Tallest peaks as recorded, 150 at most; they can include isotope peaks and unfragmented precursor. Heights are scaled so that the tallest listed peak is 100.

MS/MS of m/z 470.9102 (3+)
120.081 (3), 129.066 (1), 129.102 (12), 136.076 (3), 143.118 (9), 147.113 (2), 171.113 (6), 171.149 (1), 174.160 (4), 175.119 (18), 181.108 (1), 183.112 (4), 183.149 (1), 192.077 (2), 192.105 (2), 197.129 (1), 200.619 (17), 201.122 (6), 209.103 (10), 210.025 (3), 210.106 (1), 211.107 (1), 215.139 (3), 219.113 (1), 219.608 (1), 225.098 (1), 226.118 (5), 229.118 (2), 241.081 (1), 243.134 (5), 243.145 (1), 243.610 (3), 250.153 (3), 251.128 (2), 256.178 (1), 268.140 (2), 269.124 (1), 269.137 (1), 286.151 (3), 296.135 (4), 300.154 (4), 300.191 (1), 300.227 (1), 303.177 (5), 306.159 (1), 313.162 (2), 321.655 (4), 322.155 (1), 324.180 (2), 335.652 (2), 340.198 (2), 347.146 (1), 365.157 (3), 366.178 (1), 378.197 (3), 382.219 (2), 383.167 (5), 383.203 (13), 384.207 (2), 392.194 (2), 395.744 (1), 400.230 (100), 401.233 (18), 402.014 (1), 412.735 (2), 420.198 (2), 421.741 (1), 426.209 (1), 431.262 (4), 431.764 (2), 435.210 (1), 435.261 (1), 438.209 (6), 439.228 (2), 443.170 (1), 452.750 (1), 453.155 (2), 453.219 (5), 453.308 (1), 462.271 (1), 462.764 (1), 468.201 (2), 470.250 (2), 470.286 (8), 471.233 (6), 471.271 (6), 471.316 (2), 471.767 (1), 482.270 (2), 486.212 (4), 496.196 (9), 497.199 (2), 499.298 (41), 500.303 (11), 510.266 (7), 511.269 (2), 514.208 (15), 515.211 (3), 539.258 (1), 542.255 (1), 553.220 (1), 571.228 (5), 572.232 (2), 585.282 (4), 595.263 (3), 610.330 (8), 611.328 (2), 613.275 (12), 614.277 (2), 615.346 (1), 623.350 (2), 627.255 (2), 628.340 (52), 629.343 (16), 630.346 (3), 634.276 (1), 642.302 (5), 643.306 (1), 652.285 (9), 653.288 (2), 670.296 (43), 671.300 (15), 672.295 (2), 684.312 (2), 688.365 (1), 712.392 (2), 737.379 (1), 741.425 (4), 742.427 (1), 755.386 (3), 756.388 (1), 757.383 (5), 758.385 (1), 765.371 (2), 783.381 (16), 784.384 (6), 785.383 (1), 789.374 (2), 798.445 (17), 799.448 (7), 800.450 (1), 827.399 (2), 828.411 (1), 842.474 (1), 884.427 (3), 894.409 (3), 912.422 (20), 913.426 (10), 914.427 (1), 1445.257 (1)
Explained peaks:
  143.118 internal GL-CO
  171.113 internal GL
  175.119 y_1
  181.108 a_2
  192.105 y_3-NH3(2+)
  197.129 internal VP
  200.619 y_3(2+)
  201.122 internal EV-CO
  209.103 b_2
  210.106 b_2 isotope
  211.107 internal EV-H2O
  215.139 internal LE-CO
  225.098 internal HS
  226.118 internal PQ
  229.118 internal EV
  243.134 internal LE
  250.153 y_4(2+)
  268.140 a_3
  286.151 y_2-NH3
  296.135 b_3
  300.154 internal GLE
  303.177 y_2
  306.159 y_5-NH3(2+)
  335.652 b_7(2+)
  365.157 b_4-H2O
  382.219 y_3-H2O
  383.167 b_4
  383.203 y_3-NH3
  384.207 y_3-NH3 isotope
  392.194 b_8(2+)
  400.230 y_3
  401.233 y_3 isotope
  443.170 internal HSSM
  482.270 y_4-NH3
  486.212 a_5
  496.196 b_5-H2O
  497.199 b_5-H2O isotope
  499.298 y_4
  500.303 y_4 isotope
  514.208 b_5
  515.211 b_5 isotope
  585.282 a_6
  595.263 b_6-H2O
  610.330 y_5-H2O
  611.328 y_5-H2O isotope
  613.275 b_6
  614.277 b_6 isotope
  628.340 y_5
  629.343 y_5 isotope
  630.346 y_5 2nd isotope
  642.302 a_7
  643.306 a_7 isotope
  652.285 b_7-H2O
  653.288 b_7-H2O isotope
  670.296 b_7
  671.300 b_7 isotope
  741.425 y_6
  742.427 y_6 isotope
  755.386 a_8
  756.388 a_8 isotope
  765.371 b_8-H2O
  783.381 b_8
  784.384 b_8 isotope
  785.383 b_8 2nd isotope
  798.445 y_7
  799.448 y_7 isotope
  800.450 y_7 2nd isotope
  884.427 a_9
  894.409 b_9-H2O
  912.422 b_9
  913.426 b_9 isotope
  914.427 b_9 2nd isotope
Best candidate: AHSSMVGLEVPQR
Certainty: very high
Modifications: none | Formula: C59H99N19O19S | Calculated mass: 1409.7085 Da | Bonds covered: 11 of 12 | Source protein: Phosphoglycerate kinase (PGK1, P46273) | Residues: 171-183 | Taxon: Candida albicans | Measured neutral mass: 1409.709 Da | Order taken from the database: A1-H2

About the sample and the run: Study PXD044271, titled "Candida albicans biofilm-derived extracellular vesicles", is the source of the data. Sampled organism(s): Candida albicans. Biofilm EVs (20 µg protein) lysed in SDS with sonication, TCA precipitated, SP3 bead cleanup, DTT/IAA, Trypsin/Lys-C digestion; nanoLC (PepMap C18) coupled to Q Exactive, data-dependent MS/MS, Mascot search against Swiss-Prot Fungi. Sample conditions: strain: SC5314; material: biofilm-derived extracellular vesicles; medium: RPMI 1640 with HEPES; time: 48 h biofilm growth. For digestion, trypsin was used. MS/MS acquired on Q Exactive HF.